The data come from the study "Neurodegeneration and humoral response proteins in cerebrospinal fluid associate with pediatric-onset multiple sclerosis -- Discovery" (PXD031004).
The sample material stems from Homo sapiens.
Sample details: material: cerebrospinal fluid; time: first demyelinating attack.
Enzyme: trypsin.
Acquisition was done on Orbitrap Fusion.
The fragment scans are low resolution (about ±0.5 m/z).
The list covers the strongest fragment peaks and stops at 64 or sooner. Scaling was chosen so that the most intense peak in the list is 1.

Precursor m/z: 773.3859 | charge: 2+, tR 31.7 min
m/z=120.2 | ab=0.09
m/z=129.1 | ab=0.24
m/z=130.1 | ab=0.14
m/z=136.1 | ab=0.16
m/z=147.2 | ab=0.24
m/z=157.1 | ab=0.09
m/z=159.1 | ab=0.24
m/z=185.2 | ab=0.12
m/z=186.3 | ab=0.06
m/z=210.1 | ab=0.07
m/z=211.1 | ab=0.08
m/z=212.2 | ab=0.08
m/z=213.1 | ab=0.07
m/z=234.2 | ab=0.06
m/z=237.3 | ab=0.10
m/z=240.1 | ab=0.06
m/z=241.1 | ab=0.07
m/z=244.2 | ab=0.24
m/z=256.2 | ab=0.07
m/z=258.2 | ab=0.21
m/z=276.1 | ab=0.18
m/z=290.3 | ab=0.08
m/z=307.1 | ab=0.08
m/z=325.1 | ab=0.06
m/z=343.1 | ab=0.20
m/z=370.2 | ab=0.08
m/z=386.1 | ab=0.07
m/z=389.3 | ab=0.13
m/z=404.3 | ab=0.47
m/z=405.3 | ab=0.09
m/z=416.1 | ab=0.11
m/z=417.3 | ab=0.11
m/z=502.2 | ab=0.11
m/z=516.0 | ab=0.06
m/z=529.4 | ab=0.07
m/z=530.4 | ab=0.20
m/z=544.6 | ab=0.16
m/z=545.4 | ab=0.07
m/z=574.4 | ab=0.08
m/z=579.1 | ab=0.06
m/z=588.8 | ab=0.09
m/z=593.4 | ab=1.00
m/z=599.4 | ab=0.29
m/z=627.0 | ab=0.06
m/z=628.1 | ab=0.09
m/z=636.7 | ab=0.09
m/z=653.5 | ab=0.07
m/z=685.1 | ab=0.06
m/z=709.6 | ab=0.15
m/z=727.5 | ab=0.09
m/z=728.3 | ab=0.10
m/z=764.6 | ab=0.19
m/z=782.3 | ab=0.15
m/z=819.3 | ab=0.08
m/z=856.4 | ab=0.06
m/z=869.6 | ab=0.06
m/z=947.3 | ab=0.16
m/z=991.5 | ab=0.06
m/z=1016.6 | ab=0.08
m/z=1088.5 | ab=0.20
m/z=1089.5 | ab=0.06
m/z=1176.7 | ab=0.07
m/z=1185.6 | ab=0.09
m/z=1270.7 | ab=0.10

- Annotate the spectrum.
  147.2 y1 +K; 276.1 y2 +E; 389.3 y3 +L; 709.6 y13 2+; 244.2 b2 +KD; 502.2 b9 2+; 1270.7 b12 +GPL; 129.1 y1-H2O; 258.2 y2-H2O; 764.6 precursor-H2O 2+

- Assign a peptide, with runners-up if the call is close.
  * KDDETVDSLGPLEK | 0.99